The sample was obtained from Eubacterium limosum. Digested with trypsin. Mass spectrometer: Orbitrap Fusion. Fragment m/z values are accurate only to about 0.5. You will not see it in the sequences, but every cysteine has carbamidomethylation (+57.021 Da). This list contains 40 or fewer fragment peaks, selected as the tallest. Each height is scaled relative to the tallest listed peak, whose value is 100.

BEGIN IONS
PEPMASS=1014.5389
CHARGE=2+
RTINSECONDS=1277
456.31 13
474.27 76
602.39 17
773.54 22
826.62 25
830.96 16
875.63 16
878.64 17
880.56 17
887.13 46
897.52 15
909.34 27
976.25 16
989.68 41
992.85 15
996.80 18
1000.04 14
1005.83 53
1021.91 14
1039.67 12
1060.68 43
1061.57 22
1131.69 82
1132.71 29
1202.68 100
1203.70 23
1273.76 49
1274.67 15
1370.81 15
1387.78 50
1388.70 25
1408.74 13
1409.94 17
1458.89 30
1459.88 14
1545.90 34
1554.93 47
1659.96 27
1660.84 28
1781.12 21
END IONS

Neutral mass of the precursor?
The value is 2027.063 Da, the product of (m/z − 1.00728) and 2.

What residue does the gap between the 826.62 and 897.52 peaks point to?
With a residue mass of 71.04, alanine (A) matches the gap of 70.90.

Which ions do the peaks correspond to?
y4 474.27, y5 +K 602.39, y8 +TTA 875.63, y9 +N 989.68, y10 +A 1060.68, y11 +A 1131.69, y12 +A 1202.68, y13 +A 1273.76, y14 +N 1387.78, y15 +A 1458.89, y16 +S 1545.90, y16++ 773.54, y17 +N 1659.96, y18++ +L 887.13, b9 826.62, b10 +A 897.52, b12 +AA 1039.67, b17 1554.93, b19 +PE 1781.12, y4-H2O 456.31, y14-NH3 1370.81, b10-NH3 880.56, b16-H2O 1408.74, precursor-H2O++ 1005.83, y10 isotope 1061.57, y11 isotope 1132.71, y12 isotope 1203.70, y13 isotope 1274.67, y14 isotope 1388.70, y15 isotope 1459.88, y17 isotope 1660.84

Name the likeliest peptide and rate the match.
AAILNSANAAAANTTAKPETK, 99%

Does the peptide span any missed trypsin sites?
No site was missed.

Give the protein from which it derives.
Cell division protein FtsZ (ftsZ, A0AAC9QXG7), residues 326 to 346.

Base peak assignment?
Ion y12 is the peak at m/z 1202.68: the last 12 residues (AAANTTAKPETK), charge 1+.